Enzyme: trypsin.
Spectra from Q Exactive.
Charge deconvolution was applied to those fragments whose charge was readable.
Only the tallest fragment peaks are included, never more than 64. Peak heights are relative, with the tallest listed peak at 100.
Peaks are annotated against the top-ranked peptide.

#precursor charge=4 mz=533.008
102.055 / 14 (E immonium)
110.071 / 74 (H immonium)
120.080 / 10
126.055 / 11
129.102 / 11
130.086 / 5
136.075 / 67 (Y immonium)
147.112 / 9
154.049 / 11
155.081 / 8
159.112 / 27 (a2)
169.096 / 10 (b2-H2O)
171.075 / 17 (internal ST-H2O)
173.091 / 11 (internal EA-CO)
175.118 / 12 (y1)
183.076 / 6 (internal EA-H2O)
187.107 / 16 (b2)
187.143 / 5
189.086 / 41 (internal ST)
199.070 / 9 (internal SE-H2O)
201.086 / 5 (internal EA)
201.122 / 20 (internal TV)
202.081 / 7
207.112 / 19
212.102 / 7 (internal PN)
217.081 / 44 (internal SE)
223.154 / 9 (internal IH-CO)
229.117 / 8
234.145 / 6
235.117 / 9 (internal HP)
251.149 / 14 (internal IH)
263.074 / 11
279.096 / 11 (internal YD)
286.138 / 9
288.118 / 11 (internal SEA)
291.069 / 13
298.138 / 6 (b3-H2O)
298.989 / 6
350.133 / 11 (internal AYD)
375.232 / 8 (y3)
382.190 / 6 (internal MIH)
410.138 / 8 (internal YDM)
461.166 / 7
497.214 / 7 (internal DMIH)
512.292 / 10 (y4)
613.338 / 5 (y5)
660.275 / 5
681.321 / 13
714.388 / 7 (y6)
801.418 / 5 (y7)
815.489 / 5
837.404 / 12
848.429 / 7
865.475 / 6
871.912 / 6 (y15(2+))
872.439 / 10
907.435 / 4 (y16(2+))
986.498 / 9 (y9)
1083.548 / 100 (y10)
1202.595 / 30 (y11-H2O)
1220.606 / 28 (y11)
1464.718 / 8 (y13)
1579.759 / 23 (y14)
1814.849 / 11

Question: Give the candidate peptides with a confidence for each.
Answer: VSEAYDMIHPNASTTHTVR [0.99]

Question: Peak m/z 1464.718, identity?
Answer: m/z 1464.718 is identified as y13, representing the last 13 residues (MIHPNASTTHTVR), charge 1+.

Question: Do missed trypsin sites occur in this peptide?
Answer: No, none.